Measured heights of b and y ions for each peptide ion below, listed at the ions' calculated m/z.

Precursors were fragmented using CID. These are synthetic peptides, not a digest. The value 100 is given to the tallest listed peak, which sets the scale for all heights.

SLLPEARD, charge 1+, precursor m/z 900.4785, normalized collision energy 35
290.146 1 y2
314.207 5 b3
361.183 14 y3
411.260 1 b4
540.303 6 b5
587.278 20 y5
611.340 4 b6
700.362 5 y6
767.441 100 b7
813.446 4 y7

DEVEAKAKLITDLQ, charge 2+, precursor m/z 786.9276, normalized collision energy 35
245.077 24 b2
260.160 17 y2
344.145 18 b3
375.187 3 y3
473.188 15 b4
476.235 28 y4
492.772 1 b9 2+
515.319 2 y9 2+
544.225 19 b5
549.314 3 b10 2+
550.837 7 y10 2+
589.319 12 y5
599.838 6 b11 2+
615.359 10 y11 2+
657.351 57 b12 2+
664.893 34 y12 2+
672.320 8 b6
702.403 18 y6
713.893 80 b13 2+
729.414 26 y13 2+
743.357 24 b7
830.498 24 y7
871.452 25 b8
901.535 48 y8
984.536 29 b9
1029.630 27 y9
1097.620 100 b10
1100.667 28 y10
1198.668 22 b11
1229.710 12 y11
1313.695 37 b12
1328.778 2 y12
1426.779 25 b13

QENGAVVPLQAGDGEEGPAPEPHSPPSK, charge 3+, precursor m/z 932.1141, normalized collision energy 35
375.201 1 y7 2+
428.250 5 y4
488.248 3 y9 2+
515.282 2 y5
572.293 2 y11 2+
599.278 1 b6
600.804 5 y12 2+
665.325 2 y13 2+
698.347 2 b7
749.394 7 y7
758.357 9 y15 2+
844.382 3 y17 2+
879.900 5 y18 2+
975.489 5 y9
1000.471 1 y20 2+
1048.998 100 y21 2+
1098.532 50 y22 2+
1143.579 2 y11
1148.066 30 y23 2+
1183.585 5 y24 2+
1200.601 3 y12
1212.095 6 y25 2+
1269.117 15 y26 2+
1515.707 2 y15

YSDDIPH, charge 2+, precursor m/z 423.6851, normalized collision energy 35
156.077 4 y1
251.103 47 b2
253.130 21 y2
342.153 2 y6 2+
366.214 19 y3
481.241 21 y4
594.241 5 b5
596.267 100 y5
683.299 38 y6

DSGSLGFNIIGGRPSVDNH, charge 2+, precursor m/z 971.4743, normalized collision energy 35
347.120 2 b4
385.147 6 y3
460.204 3 b5
469.726 2 y9 2+
484.215 3 y4
517.225 3 b6
526.268 3 y10 2+
571.247 2 y5
637.828 3 b13 2+
639.831 3 y12 2+
664.294 6 b7
668.300 35 y6
686.354 16 b14 2+
713.365 8 y13 2+
729.870 2 b15 2+
741.876 25 y14 2+
778.337 5 b8
779.405 3 b16 2+
798.418 16 y15 2+
824.401 10 y7
836.918 2 b17 2+
841.934 10 y16 2+
870.445 19 y17 2+
881.422 22 y8
891.421 19 b9
893.940 8 b18 2+
913.961 75 y18 2+
938.444 100 y9
1004.505 6 b10
1051.528 56 y10
1061.526 6 b11
1164.612 16 y11
1274.649 44 b13
1278.655 24 y12
1425.723 5 y13
1458.734 2 b15
1482.745 11 y14
1557.802 10 b16
1672.829 22 b17
1786.872 10 b18

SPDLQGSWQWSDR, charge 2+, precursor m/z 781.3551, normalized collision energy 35
290.146 2 y2
300.119 16 b3
377.178 13 y3
413.203 13 b4
541.262 19 b5
563.257 31 y4
575.257 2 y9 2+
598.283 5 b6
631.799 3 y10 2+
685.315 4 b7
689.313 3 y11 2+
691.316 21 y5
737.839 11 y12 2+
871.394 4 b8
877.395 26 y6
964.427 21 y7
999.453 10 b9
1021.449 100 y8
1149.507 44 y9
1185.532 9 b10
1262.591 9 y10
1272.564 2 b11
1377.618 4 y11
1387.591 5 b12